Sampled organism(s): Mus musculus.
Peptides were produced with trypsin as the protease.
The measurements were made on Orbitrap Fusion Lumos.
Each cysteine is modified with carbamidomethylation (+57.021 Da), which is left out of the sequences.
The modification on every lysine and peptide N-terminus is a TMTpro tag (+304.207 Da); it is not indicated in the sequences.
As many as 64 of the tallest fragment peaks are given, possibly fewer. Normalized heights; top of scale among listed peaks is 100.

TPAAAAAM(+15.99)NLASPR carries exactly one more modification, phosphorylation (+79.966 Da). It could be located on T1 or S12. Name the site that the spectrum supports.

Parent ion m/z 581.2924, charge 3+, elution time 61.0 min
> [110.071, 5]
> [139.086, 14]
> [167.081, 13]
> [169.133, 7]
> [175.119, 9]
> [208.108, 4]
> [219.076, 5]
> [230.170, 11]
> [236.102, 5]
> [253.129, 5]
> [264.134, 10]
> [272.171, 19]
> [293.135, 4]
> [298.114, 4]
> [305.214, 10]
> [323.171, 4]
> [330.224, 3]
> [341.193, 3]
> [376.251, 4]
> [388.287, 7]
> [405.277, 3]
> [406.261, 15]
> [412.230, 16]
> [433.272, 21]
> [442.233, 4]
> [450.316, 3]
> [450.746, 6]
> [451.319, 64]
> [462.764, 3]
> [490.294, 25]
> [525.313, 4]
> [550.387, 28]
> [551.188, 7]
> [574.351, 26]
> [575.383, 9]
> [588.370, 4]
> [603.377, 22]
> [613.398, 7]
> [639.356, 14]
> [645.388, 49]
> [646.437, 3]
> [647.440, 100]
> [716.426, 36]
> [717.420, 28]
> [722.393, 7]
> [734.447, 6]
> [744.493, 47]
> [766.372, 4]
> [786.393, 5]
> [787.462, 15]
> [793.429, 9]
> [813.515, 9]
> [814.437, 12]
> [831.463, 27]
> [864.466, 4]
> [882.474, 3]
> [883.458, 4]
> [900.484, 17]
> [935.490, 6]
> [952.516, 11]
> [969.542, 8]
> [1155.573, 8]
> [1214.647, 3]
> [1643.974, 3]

The modification lies on S12, hence TPAAAAAM(+15.99)NLAS(+79.97)PR. A modification at S12 accounts for b3 at 574.351, b4 at 645.388 and b5 at 716.426, whereas one at T1 does not.

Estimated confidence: very strong
Peak assignments:
175.119,y1
272.171,y2
305.214,tag ion
341.193,y3-98
406.261,b1
412.230,y4-98
525.313,y5-98
574.351,b3
639.356,y6-98
645.388,b4
716.426,b5
786.393,y7-98
787.462,b6
1214.647,b10-18